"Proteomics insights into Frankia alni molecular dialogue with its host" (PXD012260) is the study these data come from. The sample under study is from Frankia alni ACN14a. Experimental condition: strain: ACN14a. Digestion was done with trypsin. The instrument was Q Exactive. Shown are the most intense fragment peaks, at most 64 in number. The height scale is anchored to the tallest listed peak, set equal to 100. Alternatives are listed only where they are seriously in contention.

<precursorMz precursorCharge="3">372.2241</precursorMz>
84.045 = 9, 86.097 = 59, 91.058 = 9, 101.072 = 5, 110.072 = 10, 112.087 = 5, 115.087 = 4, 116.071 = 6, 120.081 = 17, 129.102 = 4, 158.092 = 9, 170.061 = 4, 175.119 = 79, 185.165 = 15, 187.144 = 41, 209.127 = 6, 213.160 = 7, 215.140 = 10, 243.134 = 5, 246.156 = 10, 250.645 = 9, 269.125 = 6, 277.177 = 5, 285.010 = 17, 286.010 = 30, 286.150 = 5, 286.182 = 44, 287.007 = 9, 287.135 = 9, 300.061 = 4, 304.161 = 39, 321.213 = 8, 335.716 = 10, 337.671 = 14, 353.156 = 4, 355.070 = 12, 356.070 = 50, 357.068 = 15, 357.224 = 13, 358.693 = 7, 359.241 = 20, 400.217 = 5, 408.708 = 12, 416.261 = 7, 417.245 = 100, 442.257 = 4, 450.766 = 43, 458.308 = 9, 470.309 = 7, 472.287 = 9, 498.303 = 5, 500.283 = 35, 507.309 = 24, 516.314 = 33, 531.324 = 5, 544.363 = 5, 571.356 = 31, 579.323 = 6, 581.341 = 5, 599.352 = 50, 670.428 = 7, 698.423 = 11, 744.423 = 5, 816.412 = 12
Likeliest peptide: TIREVVIER (confidence 99%)
Mods: none | Calculated mass: 1113.6506 Da | Error: -0.1 ppm | Organism: Frankia alni | Residues the ladder does not order: none
Peak assignments: 175.119 y1, 304.161 y2, 417.245 y3, 209.127 y3²⁺, 516.314 y4, 744.423 y6, 450.766 y7²⁺, 507.309 y8²⁺, 215.140 b2, 500.283 b4, 250.645 b4²⁺, 599.352 b5, 698.423 b6, 158.092 y1-NH3, 286.150 y2-H2O, 287.135 y2-NH3, 400.217 y3-NH3, 498.303 y4-H2O, 442.257 y7-NH3²⁺, 581.341 b5-H2O, 187.144 a2, 472.287 a4, 571.356 a5, 670.428 a6, 185.165 internal VI-CO, 213.160 internal VI, 243.134 internal IE, 84.045 immonium E-H2O, 86.097 immonium L/I, 112.087 immonium R-NH3